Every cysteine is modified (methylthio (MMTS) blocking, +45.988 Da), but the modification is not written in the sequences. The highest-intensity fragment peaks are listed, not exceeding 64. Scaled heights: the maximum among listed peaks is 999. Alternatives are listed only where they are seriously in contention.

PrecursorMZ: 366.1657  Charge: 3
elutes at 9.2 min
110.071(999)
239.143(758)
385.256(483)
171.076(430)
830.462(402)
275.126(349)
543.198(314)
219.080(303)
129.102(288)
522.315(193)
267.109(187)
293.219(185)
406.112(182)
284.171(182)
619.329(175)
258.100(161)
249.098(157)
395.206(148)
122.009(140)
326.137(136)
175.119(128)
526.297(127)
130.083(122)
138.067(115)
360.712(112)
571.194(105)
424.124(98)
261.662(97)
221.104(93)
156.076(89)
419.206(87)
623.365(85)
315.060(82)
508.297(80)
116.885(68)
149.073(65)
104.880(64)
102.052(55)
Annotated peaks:
284.171	y2
526.297	y4
275.126	b2
138.067	b2(2+)
424.124	b3
571.194	b4
129.102	y1-H2O
395.206	y3-H2O
508.297	y4-H2O
406.112	b3-H2O
543.198	a4
110.071	Imm-H
Top candidate: HHCFLEHK
Confidence: 0.98
Mods: only the fixed ones | Error: +0.9 ppm | Intensity explained: 38% | Cleavages seen: 4 of 7 | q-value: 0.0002 | Observed mass: 1095.475 Da

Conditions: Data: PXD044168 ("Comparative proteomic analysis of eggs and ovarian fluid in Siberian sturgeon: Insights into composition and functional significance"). The specimen is from Acipenser baerii. Comparative proteomic study of eggs and ovarian fluid collected from the same five hormonally stimulated Siberian sturgeon females in the spawning season. The aim was to characterise the protein composition of both materials and identify differentially abundant proteins and their functions. Proteolytic enzyme: trypsin. Tandem mass spectra were obtained on Orbitrap Exploris 480.